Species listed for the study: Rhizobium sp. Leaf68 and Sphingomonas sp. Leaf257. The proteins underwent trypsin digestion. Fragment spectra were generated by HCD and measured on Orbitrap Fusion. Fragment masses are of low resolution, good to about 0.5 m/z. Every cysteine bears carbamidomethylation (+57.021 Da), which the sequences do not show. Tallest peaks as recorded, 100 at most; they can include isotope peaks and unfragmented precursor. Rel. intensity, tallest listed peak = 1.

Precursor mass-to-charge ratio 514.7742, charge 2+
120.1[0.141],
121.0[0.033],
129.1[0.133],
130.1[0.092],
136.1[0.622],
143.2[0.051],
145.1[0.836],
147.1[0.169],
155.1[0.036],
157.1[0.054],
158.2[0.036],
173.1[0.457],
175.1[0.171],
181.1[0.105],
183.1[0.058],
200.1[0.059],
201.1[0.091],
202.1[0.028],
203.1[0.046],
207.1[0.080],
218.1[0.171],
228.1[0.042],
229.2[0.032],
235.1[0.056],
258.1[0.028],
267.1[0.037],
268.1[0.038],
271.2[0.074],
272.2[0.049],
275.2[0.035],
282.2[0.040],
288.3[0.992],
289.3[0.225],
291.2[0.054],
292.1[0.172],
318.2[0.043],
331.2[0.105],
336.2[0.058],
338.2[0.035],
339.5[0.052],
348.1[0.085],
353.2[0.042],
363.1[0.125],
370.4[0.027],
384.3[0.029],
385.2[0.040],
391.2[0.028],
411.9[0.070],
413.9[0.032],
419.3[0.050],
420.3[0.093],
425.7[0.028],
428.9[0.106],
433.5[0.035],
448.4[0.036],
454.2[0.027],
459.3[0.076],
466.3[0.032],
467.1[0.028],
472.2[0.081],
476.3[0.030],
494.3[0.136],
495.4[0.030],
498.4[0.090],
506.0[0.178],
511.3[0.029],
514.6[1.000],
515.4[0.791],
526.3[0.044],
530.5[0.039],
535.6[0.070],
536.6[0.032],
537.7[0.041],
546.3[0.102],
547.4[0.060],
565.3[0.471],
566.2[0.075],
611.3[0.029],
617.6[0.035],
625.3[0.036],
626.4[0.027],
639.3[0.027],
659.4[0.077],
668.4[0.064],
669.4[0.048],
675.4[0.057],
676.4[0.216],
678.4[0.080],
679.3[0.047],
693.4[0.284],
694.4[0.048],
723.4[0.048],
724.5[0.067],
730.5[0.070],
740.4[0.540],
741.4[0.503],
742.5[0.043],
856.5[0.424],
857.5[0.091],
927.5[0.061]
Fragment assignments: {"145.1": "a2", "136.1": "immonium Y", "565.3": "y5", "173.1": "b2", "856.5": "y7", "693.4": "y6", "676.4": "y6-NH3", "506.0": "precursor-H2O++", "218.1": "y2", "147.1": "y1", "494.3": "y4", "129.1": "y1-H2O", "428.9": "y7++", "331.2": "y3", "857.5": "y7 isotope", "201.1": "y2-NH3", "566.2": "y5 isotope", "927.5": "y8", "200.1": "y2-H2O", "336.2": "b3", "694.4": "y6 isotope", "318.2": "b3-H2O", "155.1": "b2-H2O", "495.4": "y4 isotope"}
Candidates, best first:
1) TAYQAYLAK, probability 99%
Chemical formula: C48H73N11O14
Monoisotopic mass: 1027.5338 Da
Intensity explained: 38%
Backbone bonds with an ion: 8 of 8
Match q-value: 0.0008
Order taken from the database: none